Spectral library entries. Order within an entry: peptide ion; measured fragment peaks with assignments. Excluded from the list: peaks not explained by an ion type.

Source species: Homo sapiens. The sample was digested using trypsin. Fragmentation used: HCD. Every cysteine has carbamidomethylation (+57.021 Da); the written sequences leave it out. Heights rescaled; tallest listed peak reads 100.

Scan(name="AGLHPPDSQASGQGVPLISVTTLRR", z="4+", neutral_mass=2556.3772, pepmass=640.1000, ms2=[(110.072,10,"H immonium"),(175.119,10,"y1"),(183.149,7,"int(PL-CO)"),(186.087,8,"int(GQ)"),(211.144,6,"int(PL)"),(216.099,5,"int(SQ)"),(243.109,4,"int(GQG)"),(310.140,4,"int(PPD)"),(351.214,6,"a4"),(379.210,15,"b4"),(385.911,10,"y10³⁺"),(443.216,7,"b9-H2O²⁺"),(452.220,5,"b9²⁺"),(473.297,7,"y8²⁺"),(479.228,2,"b10-NH3²⁺"),(487.741,6,"b10²⁺"),(525.231,8,"int(PPDSQ)"),(569.853,5,"y10-NH3²⁺"),(578.365,100,"y10²⁺"),(596.269,2,"int(PPDSQA)"),(627.899,8,"y11²⁺"),(652.310,5,"b14²⁺"),(656.410,68,"y12²⁺"),(688.339,14,"b7"),(711.924,12,"y13-NH3²⁺"),(720.444,14,"y13²⁺"),(740.434,5,"y14-NH3²⁺"),(748.949,59,"y14²⁺"),(757.362,6,"b8-H2O"),(775.374,9,"b8"),(783.459,5,"y15-H2O²⁺"),(783.960,9,"y15-NH3²⁺"),(792.470,58,"y15²⁺"),(815.474,5,"y7-NH3"),(818.978,2,"y16-H2O²⁺"),(819.477,5,"y16-NH3²⁺"),(827.983,25,"y16²⁺"),(828.489,29,"y16²⁺+i"),(832.506,4,"y7"),(885.419,5,"b9-H2O"),(903.433,23,"b9"),(974.471,13,"b10"),(1138.701,8,"y10-NH3"),(1155.719,7,"y10")])
Conf.: 99%

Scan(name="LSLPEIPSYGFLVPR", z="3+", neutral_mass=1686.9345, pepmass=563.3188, ms2=[(120.081,39,"F immonium"),(136.076,64,"Y immonium"),(157.097,7,"int(PS-CO)"),(167.082,5,"int(PS-H2O)"),(173.128,7,"a2"),(175.119,19,"y1"),(177.102,4,"int(GF-CO)"),(185.092,9,"int(PS)"),(199.108,20,"int(PE-CO)"),(201.123,5,"b2"),(205.098,5,"int(GF)"),(227.103,76,"int(PE)"),(255.145,9,"y2-NH3"),(272.172,42,"y2"),(296.197,5,"b3-H2O"),(316.199,5,"y5²⁺"),(318.180,5,"int(GFL)"),(340.188,51,"int(LPE)"),(348.154,6,"int(PSY)"),(371.241,64,"y3"),(453.272,8,"int(LPEI)"),(484.324,92,"y4"),(518.287,18,"y9²⁺"),(522.293,24,"b5-H2O"),(540.305,8,"b5"),(631.390,36,"y5"),(635.375,8,"b6-H2O"),(653.383,9,"b6"),(688.416,100,"y6"),(851.477,28,"y7"),(938.509,40,"y8"),(1017.565,9,"y9-H2O"),(1035.566,65,"y9")])
Conf.: 99%